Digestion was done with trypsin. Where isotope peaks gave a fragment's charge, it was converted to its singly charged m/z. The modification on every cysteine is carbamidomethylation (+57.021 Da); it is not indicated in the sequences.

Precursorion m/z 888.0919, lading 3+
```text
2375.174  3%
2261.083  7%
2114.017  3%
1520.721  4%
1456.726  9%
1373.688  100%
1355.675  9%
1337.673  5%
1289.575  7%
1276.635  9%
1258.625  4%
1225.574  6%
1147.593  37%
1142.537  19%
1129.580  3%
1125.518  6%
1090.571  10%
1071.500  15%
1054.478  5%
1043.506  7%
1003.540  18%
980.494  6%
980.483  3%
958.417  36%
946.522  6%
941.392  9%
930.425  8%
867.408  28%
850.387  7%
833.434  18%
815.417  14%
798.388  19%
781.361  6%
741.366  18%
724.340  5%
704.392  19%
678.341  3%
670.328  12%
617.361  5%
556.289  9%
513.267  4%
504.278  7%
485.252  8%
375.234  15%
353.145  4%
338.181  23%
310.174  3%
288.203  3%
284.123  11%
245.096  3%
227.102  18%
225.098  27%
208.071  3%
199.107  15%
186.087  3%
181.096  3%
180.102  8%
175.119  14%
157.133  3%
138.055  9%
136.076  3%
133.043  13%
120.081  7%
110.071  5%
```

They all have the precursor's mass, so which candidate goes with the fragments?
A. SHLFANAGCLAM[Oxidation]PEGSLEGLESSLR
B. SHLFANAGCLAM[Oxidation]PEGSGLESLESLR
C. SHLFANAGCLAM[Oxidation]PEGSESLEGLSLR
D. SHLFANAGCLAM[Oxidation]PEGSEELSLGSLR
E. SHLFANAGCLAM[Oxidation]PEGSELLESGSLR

The answer is B, SHLFANAGCLAM[Oxidation]PEGSGLESLESLR. Matching b and y ions: 21 for A, 25 for B, 20 for C, 20 for D and 20 for E.

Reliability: very strong
Assignments: y1 at 175.119, y2 at 288.203, y3 at 375.234, y4 at 504.278, y5 at 617.361, y6 at 704.392, y7 at 833.434, y8 at 946.522, y9 at 1003.540, y10 at 1090.571, y11 at 1147.593, y12 at 1276.635, y13 at 1373.688, y14 at 1520.721, b2 at 225.098, b3 at 338.181, b4 at 485.252, b5 at 556.289, b6 at 670.328, b7 at 741.366, b8 at 798.388, b9 at 958.417, b10 at 1071.500, b11 at 1142.537, b12 at 1289.575, y7-18 at 815.417, y11-18 at 1129.580, y12-18 at 1258.625, y13-18 at 1355.675, y13-18^2+ at 678.341, y14-64 at 1456.726, y21-64 at 2114.017, y22-64 at 2261.083, b7-17 at 724.340, b8-17 at 781.361, b9-17 at 941.392, b10-17 at 1054.478, b11-17 at 1125.518, b12-64 at 1225.574, a9 at 930.425, a10 at 1043.506, AN internal at 186.087, PE-28 internal at 199.107, PE internal at 227.102, M[Oxidation]P internal at 245.096, PEG internal at 284.123, immonium H at 110.071, immonium F at 120.081, immonium C(cam) at 133.043